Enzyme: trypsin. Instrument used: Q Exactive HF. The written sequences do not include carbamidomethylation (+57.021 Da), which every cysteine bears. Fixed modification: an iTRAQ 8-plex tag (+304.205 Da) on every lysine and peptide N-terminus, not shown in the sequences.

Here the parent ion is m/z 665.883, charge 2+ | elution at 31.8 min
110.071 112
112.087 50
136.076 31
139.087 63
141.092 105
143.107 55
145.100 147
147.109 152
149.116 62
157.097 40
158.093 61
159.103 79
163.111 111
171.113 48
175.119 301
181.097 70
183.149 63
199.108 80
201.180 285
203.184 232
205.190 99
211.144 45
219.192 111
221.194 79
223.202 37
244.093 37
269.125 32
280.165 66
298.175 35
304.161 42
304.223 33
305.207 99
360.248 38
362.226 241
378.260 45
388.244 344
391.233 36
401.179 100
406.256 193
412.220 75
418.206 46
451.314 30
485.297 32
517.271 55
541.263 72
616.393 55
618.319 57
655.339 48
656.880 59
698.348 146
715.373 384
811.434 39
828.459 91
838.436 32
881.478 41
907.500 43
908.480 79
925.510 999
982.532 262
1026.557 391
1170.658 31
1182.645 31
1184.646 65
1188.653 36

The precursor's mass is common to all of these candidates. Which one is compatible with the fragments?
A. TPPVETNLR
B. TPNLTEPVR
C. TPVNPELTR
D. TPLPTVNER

It's D: TPLPTVNER. Series b and y, matched ions: 4 for A, 4 for B, 4 for C and 10 for D.

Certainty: 99%
Ions assigned: 925.510 is y8, 715.373 is y6, 175.119 is y1, 406.256 is b1, 698.348 is y6-17, 401.179 is y3-17, 828.459 is y7, 199.108 is int(PT), 908.480 is y8-17, 412.220 is int(PTVN), 541.263 is int(PTVNE), 181.097 is int(PT-18), 280.165 is int(PTV-18), 183.149 is int(PL-28), 158.093 is y1-17, 656.880 is prec-18(2+), 618.319 is y5, 616.393 is b3, 517.271 is y4, 112.087 is Imm-R-17, 171.113 is int(PT-28), 418.206 is y3, 378.260 is a1, 211.144 is int(PL), 907.500 is y8-18, 304.161 is y2, 811.434 is y7-17, 244.093 is int(NE), 298.175 is int(PTV), 485.297 is b2-18